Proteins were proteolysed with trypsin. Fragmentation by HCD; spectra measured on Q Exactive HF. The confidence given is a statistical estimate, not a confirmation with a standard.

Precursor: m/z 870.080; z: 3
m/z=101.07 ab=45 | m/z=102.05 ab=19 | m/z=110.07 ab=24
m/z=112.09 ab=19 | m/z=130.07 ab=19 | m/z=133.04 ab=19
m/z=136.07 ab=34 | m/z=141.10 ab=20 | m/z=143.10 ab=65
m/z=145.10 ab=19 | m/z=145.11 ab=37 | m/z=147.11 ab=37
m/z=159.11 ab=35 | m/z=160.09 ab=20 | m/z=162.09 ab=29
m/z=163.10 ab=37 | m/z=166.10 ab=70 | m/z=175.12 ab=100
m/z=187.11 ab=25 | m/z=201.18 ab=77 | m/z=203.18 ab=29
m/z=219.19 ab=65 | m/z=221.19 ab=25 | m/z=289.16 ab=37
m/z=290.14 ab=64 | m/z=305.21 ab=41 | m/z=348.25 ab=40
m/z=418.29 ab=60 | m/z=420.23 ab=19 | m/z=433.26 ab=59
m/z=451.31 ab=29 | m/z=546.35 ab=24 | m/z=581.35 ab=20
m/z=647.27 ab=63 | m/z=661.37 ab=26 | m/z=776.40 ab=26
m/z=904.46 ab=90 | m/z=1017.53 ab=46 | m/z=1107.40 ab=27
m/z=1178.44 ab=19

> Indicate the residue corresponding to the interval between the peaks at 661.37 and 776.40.
The observed gap, 115.03, agrees with the residue mass of aspartate (D), 115.03.

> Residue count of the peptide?
Its length is 21 residues.

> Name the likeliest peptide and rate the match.
* [iTRAQ8plex]-QLDDQLVSVQASEEDGGQDDR (99%)

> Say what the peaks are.
ion	m/z
imm Q	101.07
imm E	102.05
imm R-NH3	112.09
y1	175.12
y2	290.14
whole tag	305.21
b1	433.26
b2	546.35
y6	647.27
b3	661.37
b4	776.40
b5	904.46
b6	1017.53
y10	1107.40
y11	1178.44

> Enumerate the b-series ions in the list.
b1, b2, b3, b4, b5 and b6.